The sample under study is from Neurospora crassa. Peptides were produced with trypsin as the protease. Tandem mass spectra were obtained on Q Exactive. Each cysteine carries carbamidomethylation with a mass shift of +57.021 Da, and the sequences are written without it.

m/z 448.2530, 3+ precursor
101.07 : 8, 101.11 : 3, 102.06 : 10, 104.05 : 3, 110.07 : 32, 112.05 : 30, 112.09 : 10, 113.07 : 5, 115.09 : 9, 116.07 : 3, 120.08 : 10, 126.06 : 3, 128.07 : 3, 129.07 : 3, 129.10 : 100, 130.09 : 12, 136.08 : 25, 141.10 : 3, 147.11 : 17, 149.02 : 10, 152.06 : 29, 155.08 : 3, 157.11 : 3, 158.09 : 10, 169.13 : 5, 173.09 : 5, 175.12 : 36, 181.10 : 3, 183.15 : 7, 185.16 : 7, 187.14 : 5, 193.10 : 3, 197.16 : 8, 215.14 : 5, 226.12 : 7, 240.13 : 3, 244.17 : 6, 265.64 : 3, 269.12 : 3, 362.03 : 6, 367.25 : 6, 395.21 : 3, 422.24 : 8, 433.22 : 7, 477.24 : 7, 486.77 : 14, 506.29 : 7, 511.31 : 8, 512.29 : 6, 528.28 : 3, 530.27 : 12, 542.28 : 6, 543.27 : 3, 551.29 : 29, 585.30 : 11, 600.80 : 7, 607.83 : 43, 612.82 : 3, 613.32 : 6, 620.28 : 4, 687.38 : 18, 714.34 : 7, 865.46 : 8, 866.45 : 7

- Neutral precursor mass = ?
  Result 1341.737 Da; calc: (m/z − 1.00728) × 3.

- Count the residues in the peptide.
  A total of 11 residues.

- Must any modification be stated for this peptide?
  No modification to report.

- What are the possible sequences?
  KIEERPISSQR (prob. 99%)

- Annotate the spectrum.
  101.07 is immonium Q, 101.11 is a1, 102.06 is immonium E, 112.09 is immonium R-NH3, 157.11 is y1-H2O, 158.09 is y1-NH3, 175.12 is y1, 367.25 is internal-RPI, 422.24 is y7++, 477.24 is y4, 486.77 is y8++, 528.28 is internal-IEER, 542.28 is y9-H2O++, 551.29 is y9++, 607.83 is y10++, 687.38 is y6